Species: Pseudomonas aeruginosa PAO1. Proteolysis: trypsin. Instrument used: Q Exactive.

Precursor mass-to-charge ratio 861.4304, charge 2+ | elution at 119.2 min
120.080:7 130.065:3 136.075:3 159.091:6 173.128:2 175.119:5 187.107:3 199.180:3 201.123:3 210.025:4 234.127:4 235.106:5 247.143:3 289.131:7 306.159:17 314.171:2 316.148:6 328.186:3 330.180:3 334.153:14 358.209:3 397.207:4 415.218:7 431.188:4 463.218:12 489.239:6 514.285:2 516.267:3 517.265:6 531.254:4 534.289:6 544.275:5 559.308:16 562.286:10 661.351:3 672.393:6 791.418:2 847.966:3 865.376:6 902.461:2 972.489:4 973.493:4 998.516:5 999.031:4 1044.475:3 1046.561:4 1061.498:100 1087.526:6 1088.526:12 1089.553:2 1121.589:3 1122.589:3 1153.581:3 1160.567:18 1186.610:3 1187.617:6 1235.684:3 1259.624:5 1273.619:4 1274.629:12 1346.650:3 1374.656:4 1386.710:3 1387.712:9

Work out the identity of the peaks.
175.119 y1
489.239 y4
865.376 y7
1061.498 y9
531.254 y9(2+)
1160.567 y10
1259.624 y11
1374.656 y12
235.106 b2
463.218 b4
562.286 b5
661.351 b6
1044.475 y9-NH3
330.180 b3-H2O
544.275 b5-H2O
534.289 a5
173.128 internal SL-CO
201.123 internal SL
247.143 internal VF
314.171 internal DVV
316.148 internal SLD
328.186 internal LDV
415.218 internal SLDV
120.080 imm. F

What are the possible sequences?
FSLDVVPVFNDANER (very strong)

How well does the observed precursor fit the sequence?
Using the theoretical m/z of 861.4283, one obtains an error of +2.4 ppm.

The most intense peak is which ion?
m/z 1061.498, ion y9, the last 9 residues (PVFNDANER), charge 1+.